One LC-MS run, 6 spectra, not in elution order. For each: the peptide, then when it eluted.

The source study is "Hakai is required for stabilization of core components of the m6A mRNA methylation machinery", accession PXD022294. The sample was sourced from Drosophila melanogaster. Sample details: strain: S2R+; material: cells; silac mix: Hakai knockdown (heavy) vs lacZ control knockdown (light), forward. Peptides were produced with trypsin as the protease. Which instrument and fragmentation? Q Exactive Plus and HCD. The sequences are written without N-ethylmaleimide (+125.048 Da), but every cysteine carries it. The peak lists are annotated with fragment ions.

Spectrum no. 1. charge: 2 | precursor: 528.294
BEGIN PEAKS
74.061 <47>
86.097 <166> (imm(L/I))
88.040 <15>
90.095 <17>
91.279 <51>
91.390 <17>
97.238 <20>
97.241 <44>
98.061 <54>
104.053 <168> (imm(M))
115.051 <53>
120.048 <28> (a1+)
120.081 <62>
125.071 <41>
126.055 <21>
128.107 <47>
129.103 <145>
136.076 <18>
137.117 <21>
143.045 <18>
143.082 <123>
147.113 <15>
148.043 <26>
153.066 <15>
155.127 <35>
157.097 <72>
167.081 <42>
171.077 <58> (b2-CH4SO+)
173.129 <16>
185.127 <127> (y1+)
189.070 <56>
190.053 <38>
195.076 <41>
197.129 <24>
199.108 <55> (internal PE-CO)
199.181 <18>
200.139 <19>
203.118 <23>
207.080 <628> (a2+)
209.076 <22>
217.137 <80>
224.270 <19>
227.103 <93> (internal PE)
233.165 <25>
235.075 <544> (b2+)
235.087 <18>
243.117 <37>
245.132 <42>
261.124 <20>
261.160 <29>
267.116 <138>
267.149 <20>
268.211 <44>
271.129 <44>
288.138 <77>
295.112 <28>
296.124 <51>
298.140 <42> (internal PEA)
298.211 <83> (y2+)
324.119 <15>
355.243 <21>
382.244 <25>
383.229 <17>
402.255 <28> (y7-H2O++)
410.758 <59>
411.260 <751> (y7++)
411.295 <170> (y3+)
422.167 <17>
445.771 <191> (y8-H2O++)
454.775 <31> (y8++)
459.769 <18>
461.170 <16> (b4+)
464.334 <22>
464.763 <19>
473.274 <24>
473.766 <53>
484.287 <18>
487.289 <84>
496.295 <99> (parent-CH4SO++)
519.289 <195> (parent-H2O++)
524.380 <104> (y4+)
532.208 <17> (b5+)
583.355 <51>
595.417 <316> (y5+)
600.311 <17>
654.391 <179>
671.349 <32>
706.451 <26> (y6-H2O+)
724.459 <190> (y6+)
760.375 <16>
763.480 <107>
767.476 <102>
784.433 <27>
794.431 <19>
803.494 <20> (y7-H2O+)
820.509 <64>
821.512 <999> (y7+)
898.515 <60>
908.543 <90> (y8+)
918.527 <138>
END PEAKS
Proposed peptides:
1. M[Oxidation]SPEAILLR[Label:13C(6)15N(4)] | 0.99
RT: 76.3 min

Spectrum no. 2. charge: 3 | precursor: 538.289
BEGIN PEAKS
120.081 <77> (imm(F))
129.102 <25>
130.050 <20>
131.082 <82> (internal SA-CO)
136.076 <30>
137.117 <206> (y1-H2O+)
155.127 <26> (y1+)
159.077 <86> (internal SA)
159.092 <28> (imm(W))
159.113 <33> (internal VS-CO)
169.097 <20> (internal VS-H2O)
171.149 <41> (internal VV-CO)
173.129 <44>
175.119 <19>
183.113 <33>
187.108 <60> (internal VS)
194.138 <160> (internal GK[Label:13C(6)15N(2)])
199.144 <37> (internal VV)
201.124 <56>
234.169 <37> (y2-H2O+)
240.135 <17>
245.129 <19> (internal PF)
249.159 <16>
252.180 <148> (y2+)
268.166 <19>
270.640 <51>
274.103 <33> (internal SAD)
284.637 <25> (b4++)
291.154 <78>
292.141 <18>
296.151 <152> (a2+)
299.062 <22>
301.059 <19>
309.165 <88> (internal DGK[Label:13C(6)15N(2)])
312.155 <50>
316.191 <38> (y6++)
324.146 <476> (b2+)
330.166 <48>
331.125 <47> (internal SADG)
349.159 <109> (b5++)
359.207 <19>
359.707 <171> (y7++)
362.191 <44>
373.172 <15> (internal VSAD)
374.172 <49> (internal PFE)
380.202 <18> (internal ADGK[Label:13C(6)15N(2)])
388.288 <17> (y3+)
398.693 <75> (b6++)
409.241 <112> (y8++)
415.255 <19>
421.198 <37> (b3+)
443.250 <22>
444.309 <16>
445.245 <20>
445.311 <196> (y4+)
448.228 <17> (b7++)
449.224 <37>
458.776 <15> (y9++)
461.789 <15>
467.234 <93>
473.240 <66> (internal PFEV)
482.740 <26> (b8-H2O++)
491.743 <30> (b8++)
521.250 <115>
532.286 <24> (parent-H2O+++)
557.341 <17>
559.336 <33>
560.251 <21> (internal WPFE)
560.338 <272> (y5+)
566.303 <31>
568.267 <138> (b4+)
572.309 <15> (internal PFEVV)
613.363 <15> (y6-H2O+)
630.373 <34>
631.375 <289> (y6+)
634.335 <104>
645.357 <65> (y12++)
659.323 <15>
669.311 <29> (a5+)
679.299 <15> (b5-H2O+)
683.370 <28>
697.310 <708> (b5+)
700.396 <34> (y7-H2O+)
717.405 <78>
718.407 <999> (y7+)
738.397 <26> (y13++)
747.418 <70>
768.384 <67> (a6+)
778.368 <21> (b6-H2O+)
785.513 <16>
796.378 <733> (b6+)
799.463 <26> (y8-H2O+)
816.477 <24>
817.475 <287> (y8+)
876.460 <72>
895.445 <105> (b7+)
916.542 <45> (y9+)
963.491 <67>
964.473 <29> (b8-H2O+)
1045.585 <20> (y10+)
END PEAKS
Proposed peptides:
1. HWPFEVVSADGK[Label:13C(6)15N(2)]PK[Label:13C(6)15N(2)] | 0.99
RT: 77.6 min

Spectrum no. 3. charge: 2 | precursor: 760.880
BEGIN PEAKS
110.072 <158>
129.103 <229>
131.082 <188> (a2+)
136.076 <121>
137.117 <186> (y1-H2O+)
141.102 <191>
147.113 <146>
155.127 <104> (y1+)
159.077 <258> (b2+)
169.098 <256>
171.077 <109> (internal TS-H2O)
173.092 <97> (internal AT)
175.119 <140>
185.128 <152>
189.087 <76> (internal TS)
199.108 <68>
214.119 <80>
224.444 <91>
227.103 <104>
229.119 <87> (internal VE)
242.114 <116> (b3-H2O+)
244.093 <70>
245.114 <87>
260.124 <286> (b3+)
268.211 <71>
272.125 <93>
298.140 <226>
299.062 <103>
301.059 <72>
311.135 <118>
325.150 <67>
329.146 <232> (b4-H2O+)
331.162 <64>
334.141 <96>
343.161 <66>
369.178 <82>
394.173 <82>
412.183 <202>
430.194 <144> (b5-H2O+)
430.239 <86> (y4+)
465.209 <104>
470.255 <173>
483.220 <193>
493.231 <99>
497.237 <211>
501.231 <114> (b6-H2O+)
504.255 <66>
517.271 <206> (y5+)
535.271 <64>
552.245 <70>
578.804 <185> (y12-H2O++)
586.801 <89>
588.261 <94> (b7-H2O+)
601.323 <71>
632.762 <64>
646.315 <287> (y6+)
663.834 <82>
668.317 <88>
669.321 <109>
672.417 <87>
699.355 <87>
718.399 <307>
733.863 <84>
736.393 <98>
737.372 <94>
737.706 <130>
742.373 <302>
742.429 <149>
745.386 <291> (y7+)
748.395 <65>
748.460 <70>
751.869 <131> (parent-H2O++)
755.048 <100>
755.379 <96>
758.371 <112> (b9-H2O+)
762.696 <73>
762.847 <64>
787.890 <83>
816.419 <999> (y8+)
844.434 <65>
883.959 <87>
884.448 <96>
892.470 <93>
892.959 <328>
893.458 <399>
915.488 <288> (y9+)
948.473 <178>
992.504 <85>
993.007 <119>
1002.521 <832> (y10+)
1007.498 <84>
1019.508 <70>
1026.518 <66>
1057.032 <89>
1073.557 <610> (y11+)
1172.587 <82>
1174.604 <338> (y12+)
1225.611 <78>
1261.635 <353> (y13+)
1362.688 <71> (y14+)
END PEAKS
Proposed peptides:
1. SATSTASVAVESSTSK[Label:13C(6)15N(2)] | 0.99
RT: 37.9 min

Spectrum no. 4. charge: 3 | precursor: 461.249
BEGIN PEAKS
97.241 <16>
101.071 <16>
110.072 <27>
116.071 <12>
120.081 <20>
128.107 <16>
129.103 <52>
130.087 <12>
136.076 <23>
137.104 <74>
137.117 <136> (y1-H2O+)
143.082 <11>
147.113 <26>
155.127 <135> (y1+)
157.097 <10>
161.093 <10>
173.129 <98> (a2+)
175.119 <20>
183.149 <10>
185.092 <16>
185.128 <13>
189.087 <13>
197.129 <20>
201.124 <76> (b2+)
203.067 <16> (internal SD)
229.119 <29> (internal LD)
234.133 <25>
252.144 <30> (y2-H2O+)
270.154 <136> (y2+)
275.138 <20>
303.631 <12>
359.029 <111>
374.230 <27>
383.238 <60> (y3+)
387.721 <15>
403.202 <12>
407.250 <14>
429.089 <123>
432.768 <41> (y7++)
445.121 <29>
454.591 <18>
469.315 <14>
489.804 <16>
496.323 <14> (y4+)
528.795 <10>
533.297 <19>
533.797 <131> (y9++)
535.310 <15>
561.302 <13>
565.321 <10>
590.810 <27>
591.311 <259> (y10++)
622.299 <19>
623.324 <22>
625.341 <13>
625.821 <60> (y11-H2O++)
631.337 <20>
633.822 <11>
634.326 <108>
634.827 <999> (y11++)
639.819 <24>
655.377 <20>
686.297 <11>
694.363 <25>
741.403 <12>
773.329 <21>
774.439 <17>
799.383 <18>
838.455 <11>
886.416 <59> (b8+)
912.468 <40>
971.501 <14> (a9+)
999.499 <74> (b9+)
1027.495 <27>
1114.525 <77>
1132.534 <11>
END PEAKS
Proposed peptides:
1. ISDSDR[Label:13C(6)15N(4)]TTILDK[Label:13C(6)15N(2)] | 0.99
RT: 40.6 min

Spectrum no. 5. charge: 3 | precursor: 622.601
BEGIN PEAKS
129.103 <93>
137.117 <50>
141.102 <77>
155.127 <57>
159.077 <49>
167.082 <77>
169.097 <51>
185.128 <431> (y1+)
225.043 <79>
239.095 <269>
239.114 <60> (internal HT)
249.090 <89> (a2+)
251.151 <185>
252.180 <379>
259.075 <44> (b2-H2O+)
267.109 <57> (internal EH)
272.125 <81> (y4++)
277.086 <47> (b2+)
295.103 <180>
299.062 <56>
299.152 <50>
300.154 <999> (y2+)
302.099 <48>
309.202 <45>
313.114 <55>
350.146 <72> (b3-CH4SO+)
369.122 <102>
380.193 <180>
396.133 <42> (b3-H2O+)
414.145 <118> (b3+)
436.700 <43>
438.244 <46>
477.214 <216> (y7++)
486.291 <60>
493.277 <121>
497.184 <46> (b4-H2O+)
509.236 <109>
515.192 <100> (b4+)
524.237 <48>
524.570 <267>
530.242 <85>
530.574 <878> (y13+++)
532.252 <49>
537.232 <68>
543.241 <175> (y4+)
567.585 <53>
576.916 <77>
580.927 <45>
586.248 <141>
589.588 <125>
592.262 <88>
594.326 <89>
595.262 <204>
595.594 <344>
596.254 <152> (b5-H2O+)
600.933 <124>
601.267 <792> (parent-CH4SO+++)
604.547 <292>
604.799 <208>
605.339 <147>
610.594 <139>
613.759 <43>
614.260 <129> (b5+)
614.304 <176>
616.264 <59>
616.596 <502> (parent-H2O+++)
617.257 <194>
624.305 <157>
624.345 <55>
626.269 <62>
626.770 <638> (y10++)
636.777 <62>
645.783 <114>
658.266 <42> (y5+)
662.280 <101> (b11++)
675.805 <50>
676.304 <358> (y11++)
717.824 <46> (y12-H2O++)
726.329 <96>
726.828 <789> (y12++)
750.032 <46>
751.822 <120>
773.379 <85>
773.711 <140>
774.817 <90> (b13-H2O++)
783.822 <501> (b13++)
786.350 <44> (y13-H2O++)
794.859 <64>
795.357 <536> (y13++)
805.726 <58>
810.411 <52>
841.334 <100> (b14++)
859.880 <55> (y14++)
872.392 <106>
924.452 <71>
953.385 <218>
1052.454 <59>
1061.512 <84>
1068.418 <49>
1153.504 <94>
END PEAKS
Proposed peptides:
1. M[Oxidation]EHTVPSDR[Label:13C(6)15N(4)]EDQDDR[Label:13C(6)15N(4)] | 0.99
RT: 15.5 min

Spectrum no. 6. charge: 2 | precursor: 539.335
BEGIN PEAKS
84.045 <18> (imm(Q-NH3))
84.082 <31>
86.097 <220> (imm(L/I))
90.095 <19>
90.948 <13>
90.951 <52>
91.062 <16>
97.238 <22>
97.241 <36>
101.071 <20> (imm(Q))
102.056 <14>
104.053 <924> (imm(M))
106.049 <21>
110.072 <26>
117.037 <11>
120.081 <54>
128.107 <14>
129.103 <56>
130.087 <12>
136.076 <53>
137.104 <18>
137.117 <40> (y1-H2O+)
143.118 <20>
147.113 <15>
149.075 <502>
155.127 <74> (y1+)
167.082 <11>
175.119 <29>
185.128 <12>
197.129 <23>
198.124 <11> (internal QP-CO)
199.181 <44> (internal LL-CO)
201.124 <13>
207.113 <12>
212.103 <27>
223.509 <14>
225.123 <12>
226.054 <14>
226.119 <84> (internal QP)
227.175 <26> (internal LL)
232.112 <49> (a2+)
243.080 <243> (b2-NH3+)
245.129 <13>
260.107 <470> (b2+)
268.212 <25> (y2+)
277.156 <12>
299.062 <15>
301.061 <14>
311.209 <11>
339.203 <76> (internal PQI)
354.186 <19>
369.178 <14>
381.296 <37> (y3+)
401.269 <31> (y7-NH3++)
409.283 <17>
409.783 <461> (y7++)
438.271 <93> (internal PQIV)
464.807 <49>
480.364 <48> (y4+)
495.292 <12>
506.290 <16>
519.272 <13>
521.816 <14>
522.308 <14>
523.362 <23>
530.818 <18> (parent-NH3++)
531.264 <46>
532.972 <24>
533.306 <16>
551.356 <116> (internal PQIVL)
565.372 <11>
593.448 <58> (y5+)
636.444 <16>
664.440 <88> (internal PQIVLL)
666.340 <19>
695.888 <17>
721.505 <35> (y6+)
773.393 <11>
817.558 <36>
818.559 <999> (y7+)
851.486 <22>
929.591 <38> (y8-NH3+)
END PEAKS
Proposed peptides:
1. MQPQIVLLK[Label:13C(6)15N(2)] | 0.99
RT: 90.8 min